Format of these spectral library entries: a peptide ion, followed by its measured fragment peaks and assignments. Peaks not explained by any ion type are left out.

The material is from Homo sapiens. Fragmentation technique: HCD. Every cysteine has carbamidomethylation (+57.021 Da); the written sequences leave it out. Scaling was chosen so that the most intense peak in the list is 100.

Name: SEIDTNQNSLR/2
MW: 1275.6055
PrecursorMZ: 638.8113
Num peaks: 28
158.092 2 y1-17
175.119 18 y1
183.114 3 internal SL-18
189.087 62 a2
199.072 7 b2-18
201.124 6 internal SL
216.098 2 internal TN
217.082 100 b2
229.118 9 internal ID
288.203 8 y2
312.156 5 b3-18
330.166 8 b3
375.236 14 y3
465.228 2 y8-18^2
472.250 5 y4-17
489.280 30 y4
521.771 2 y9-18^2
599.329 2 y5-18
600.313 8 y5-17
617.339 20 y5
714.359 9 y6-17
731.382 34 y6
815.398 5 y7-17
832.429 43 y7
929.450 10 y8-18
947.457 72 y8
1042.533 3 y9-18
1060.537 21 y9
Confidence in the match: almost certain

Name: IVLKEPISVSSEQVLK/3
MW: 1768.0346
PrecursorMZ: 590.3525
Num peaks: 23
129.102 66 y1-18
130.087 16 y1-17
147.113 25 y1
185.165 100 a2
213.160 57 b2
242.186 27 y2-18
260.197 17 y2
345.141 17 internal SEQ
371.231 24 internal LKE
432.174 20 internal SSEQ
468.282 15 internal LKEP
470.299 10 y4-17
487.325 10 y4
565.372 12 b5-18
583.384 24 b5
616.366 16 y5
680.434 20 b6
703.399 41 y6
790.429 97 y7
862.541 16 b8-18
880.549 18 b8
976.535 43 y9
1186.673 24 y11
Confidence in the match: almost certain

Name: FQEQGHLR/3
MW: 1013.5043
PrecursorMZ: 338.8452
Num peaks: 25
110.073 6 Imm-H
120.082 100 Imm-F
158.094 2 y1-17
175.121 19 y1
213.137 6 y3^2
230.116 2 internal QE-28
240.100 6 internal QE-18
241.647 6 y4^2
258.111 3 internal QE
259.111 2 b2-17
276.136 2 b2
288.206 20 y2
297.164 13 y5-17^2
305.677 2 y5^2
333.172 2 precursor-17^3
361.194 17 y6-18^2
370.200 2 y6^2
425.226 18 y7-18^2
425.270 7 y3
425.718 34 y7-17^2
465.265 2 y4-17
482.288 33 y4
593.321 8 y5-17
610.346 13 y5
739.388 3 y6
Confidence in the match: almost certain

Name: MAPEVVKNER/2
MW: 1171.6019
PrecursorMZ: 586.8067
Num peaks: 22
175.090 9 a2
175.119 10 y1
199.108 17 internal PE-28
203.086 3 b2
227.102 31 internal PE
298.140 1 internal APE
304.161 2 y2
326.171 19 internal PEV
372.721 10 y6^2
401.180 3 y3-17
418.205 13 y3
425.240 3 internal PEVV
428.237 8 y7-18^2
437.241 3 y7^2
477.257 2 y8-17^2
485.768 100 y8^2
521.287 7 y9^2
546.300 27 y4
645.366 30 y5
744.435 44 y6
873.473 12 y7
970.530 22 y8
Confidence in the match: almost certain